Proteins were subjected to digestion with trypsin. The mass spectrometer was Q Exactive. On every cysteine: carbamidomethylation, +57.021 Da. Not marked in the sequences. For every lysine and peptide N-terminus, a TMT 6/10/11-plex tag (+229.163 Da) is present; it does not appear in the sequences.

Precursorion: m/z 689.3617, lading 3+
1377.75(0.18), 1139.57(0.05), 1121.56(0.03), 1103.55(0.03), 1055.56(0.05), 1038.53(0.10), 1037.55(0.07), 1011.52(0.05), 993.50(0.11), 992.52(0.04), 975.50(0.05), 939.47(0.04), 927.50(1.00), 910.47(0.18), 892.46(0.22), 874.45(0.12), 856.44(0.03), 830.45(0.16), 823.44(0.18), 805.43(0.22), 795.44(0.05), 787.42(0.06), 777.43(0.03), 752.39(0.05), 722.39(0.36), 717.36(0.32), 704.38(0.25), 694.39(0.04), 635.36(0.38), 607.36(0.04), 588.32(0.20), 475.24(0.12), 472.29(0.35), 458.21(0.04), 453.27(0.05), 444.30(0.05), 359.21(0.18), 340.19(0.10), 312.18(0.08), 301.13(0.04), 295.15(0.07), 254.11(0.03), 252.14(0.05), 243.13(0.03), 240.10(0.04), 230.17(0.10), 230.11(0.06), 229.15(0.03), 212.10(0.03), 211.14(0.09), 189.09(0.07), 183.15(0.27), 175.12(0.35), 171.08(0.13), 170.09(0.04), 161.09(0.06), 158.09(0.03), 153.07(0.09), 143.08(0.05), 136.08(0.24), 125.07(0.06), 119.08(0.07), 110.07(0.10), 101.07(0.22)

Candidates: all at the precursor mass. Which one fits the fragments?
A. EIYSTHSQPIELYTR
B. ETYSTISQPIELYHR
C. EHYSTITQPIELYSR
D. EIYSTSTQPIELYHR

EIYSTSTQPIELYHR, labeled D.

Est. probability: 0.99
Marked peaks:
927.50 → y7
635.36 → b3
722.39 → b4
175.12 → y1
472.29 → b2
717.36 → y5
183.15 → internal PI-CO
704.38 → b4-H2O
136.08 → imm(Y)
805.43 → b5-H2O
892.46 → b6-H2O
101.07 → imm(Q)
588.32 → y4
910.47 → b6
823.44 → b5
359.21 → b1
830.45 → y6
171.08 → internal ST-H2O
475.24 → y3
993.50 → b7-H2O
230.17 → intact tag
110.07 → imm(H)
340.19 → internal PIE
1038.53 → y8-NH3
211.14 → internal PI
312.18 → y2
295.15 → y2-NH3
189.09 → internal ST
1037.55 → y8-H2O
230.11 → internal TQ
161.09 → internal ST-CO
444.30 → a2
453.27 → internal PIEL
1055.56 → y8
1139.57 → b8
795.44 → a5
1011.52 → b7
301.13 → internal YH
607.36 → a3
458.21 → y3-NH3
694.39 → a4
1121.56 → b8-H2O
158.09 → y1-NH3
243.13 → internal IE
212.10 → internal TQ-H2O